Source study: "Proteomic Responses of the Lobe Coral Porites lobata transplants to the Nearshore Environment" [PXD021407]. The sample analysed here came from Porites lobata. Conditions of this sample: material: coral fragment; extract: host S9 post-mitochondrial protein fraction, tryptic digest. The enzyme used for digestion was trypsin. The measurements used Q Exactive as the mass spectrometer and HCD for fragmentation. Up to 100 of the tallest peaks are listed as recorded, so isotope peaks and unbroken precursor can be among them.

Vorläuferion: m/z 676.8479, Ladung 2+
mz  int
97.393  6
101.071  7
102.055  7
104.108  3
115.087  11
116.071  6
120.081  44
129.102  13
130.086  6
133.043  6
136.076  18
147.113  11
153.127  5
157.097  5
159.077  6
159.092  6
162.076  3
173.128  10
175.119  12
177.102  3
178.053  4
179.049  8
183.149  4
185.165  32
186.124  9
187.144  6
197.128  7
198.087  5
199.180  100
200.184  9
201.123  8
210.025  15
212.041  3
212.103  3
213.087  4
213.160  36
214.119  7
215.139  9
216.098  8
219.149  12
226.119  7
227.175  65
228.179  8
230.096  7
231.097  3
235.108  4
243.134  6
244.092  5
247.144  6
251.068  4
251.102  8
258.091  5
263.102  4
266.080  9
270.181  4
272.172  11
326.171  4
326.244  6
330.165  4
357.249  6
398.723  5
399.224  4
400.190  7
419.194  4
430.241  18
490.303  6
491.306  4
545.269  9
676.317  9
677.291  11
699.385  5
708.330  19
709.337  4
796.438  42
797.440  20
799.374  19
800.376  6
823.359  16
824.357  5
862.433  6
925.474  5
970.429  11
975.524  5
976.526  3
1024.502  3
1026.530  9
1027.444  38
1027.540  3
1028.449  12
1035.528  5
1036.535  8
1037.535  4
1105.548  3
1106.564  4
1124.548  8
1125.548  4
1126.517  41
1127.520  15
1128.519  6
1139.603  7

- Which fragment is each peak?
  y(1) 175.119 | y(2) 272.172 | y(4) 430.241 | y(5) 545.269 | y(6) 708.330 | y(7) 823.359 | y(8) 970.429 | y(9) 1027.444 | y(10) 1126.517 | b(2) 227.175 | b(3) 326.244 | a(2) 199.180 | int(VG-CO) 129.102 | int(VG) 157.097 | int(GT) 159.077 | int(IV-CO) 185.165 | int(IV) 213.160 | int(FD-CO) 235.108 | int(FD) 263.102 | int(IVG) 270.181 | int(VGFD) 419.194 | imm F 120.081 | imm Y 136.076 | a(2) isotope 200.184 | b(2) isotope 228.179 | y(6) isotope 709.337 | y(7) isotope 824.357 | y(9) isotope 1028.449 | y(10) isotope 1127.520 | y(10) 2nd isotope 1128.519

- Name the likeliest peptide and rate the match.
  - LIVGFDYDGTPR (confident, 99%)

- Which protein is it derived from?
  Proteasome subunit alpha type (PLOB_00040944, A0ABN8PAV7), residues 135 to 146.

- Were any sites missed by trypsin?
  None present.